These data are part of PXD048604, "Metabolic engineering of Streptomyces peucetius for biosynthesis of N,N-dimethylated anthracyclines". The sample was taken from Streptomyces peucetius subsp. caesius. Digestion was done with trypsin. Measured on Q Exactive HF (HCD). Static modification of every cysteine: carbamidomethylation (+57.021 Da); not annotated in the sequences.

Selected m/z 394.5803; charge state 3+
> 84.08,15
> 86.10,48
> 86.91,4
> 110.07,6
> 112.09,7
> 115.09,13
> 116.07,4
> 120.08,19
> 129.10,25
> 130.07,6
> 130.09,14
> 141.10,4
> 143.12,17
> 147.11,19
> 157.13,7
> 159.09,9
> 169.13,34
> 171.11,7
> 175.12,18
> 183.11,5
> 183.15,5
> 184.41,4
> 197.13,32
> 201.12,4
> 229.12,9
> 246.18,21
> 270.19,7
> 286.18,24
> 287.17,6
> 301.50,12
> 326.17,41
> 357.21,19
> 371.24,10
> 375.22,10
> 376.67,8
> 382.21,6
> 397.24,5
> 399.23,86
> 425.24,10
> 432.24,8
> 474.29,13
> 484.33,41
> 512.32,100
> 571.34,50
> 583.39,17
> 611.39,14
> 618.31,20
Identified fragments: 147.11 is y1 | 246.18 is y2 | 375.22 is y3 | 474.29 is y4 | 571.34 is y5 | 286.18 is y5²⁺ | 270.19 is b2 | 399.23 is b3 | 512.32 is b4 | 611.39 is b5 | 129.10 is y1-H2O | 130.09 is y1-NH3 | 357.21 is y3-H2O | 382.21 is b3-NH3 | 371.24 is a3 | 484.33 is a4 | 583.39 is a5 | 169.13 is internal VP-CO | 197.13 is internal VP | 201.12 is internal VE-CO | 229.12 is internal VE | 326.17 is internal PVE | 425.24 is internal VPVE | 84.08 is imm. K-NH3 | 86.10 is imm. L/I | 112.09 is imm. R-NH3
Leading candidate: RLELVPVEVK
ID confidence: almost certain
Chemical formula: C54H96N14O15; Monoisotopic mass: 1180.7180 Da; Matched intensity: 78%; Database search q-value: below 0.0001; Order taken from the database: R1-L2